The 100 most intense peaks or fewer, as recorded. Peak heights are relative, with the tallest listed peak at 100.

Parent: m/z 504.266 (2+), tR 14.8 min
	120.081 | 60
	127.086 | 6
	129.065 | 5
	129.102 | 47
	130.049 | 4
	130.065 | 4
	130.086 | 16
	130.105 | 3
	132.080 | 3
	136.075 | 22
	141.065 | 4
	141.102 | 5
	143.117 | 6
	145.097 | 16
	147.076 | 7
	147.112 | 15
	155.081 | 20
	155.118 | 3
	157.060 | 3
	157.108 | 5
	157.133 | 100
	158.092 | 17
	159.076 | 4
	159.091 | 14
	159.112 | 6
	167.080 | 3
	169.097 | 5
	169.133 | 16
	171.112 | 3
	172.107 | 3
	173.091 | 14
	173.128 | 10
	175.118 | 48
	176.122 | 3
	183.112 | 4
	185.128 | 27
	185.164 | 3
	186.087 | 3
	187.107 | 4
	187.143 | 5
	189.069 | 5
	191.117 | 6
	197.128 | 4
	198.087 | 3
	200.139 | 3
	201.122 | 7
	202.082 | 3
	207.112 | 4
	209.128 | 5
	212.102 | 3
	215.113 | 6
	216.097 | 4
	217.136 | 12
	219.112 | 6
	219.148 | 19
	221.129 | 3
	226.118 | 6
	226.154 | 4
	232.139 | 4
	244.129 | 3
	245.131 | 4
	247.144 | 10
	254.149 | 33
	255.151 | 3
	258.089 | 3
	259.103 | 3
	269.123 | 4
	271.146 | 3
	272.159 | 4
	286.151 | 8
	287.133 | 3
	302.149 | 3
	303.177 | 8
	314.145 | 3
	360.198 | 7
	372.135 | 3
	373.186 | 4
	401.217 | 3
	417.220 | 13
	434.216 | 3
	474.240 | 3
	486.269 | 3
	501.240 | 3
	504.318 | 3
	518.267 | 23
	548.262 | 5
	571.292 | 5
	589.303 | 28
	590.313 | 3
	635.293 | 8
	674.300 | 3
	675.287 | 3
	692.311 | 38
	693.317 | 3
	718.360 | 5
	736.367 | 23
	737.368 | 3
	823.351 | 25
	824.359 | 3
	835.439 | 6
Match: ATVFATGGAGR (0.99)
Modified residues: none | Elemental formula: C43H70N14O14 | Intensity explained: 39% | Backbone bonds with an ion: 9 of 10 | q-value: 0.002 | Residues the ladder does not order: A1-T2
Ion assignments: {"120.081": "imm F", "145.097": "a2", "155.081": "b2-H2O", "157.108": "y1-H2O", "158.092": "y1-NH3", "173.091": "b2", "175.118": "y1", "176.122": "y1 13C", "186.087": "GGA internal", "198.087": "TGG-H2O internal", "215.113": "y2-NH3", "216.097": "TGG internal", "232.139": "y2", "254.149": "b3-H2O", "255.151": "b3-H2O 13C", "272.159": "b3", "286.151": "y3-NH3", "287.133": "ATGG internal", "303.177": "y3", "360.198": "y4", "401.217": "b4-H2O", "417.220": "y5", "501.240": "y6-NH3", "518.267": "y6", "571.292": "y7-H2O", "589.303": "y7", "718.360": "y8-H2O", "736.367": "y8", "737.368": "y8 13C", "835.439": "y9"}

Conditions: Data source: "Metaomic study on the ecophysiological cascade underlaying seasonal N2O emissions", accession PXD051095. Bead-beating in TEAB/NaDOC/B-PER, TCA precipitation, urea, DTT/IAA, trypsin digestion, HLB SPE; nanoLC C18 150-min gradient on Q Exactive Plus, DDA top10 HCD. Recorded for this sample: organism: wastewater treatment plant microbial community; extract: total protein, tryptic peptides. Peptides were produced with trypsin as the protease. Peptides were fragmented with HCD and the spectra were recorded on Q Exactive Plus.